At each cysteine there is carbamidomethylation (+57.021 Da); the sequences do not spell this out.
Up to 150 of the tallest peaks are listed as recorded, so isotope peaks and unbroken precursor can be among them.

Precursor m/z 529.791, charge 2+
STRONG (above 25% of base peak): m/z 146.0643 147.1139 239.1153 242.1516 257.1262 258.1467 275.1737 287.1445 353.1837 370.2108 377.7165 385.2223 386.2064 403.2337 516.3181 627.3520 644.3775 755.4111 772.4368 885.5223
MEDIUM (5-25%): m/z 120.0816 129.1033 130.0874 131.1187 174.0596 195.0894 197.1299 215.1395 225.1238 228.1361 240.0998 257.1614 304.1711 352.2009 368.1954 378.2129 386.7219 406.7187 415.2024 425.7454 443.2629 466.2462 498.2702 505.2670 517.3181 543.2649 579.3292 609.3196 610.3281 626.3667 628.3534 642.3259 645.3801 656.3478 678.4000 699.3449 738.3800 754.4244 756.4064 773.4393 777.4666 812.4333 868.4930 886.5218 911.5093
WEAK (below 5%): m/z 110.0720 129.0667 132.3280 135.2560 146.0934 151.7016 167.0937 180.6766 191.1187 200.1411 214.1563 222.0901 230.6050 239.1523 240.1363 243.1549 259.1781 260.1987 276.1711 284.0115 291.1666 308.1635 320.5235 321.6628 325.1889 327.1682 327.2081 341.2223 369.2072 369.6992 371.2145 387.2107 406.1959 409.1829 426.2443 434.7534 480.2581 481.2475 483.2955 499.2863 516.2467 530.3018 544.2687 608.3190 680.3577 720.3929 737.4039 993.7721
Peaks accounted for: 147.1139 [y1] | 275.1737 [y2] | 403.2337 [y3] | 516.3181 [y4] | 644.3775 [y5] | 772.4368 [y6] | 386.7219 [y6++] | 885.5223 [y7] | 443.2629 [y7++] | 174.0596 [b1] | 287.1445 [b2] | 415.2024 [b3] | 543.2649 [b4] | 656.3478 [b5] | 129.1033 [y1-H2O] | 130.0874 [y1-NH3] | 257.1614 [y2-H2O] | 258.1467 [y2-NH3] | 385.2223 [y3-H2O] | 386.2064 [y3-NH3] | 499.2863 [y4-NH3] | 627.3520 [y5-NH3] | 755.4111 [y6-NH3] | 378.2129 [y6-NH3++] | 868.4930 [y7-NH3] | 434.7534 [y7-NH3++] | 146.0643 [a1] | 628.3534 [a5] | 214.1563 [internal IQ-CO] | 242.1516 [internal IQ] | 257.1262 [internal QQ] | 370.2108 [internal IQQ] | 483.2955 [internal IQQI] | 498.2702 [internal QQIQ] | 243.1549 [internal IQ isotope] | 371.2145 [internal IQQ isotope] | 387.2107 [y3-NH3 isotope] | 517.3181 [y4 isotope] | 544.2687 [b4 isotope] | 645.3801 [y5 isotope] | 773.4393 [y6 isotope] | 886.5218 [y7 isotope]
Proposed sequence: [Acetyl]-MIQQIQQK - confident, 99%
Chemical formula: C45H79N13O14S
Calculated monoisotopic mass: 1057.5590 Da
Matched intensity: 65%
Organism: Homo sapiens

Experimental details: Species: Homo sapiens. Fragmented by HCD.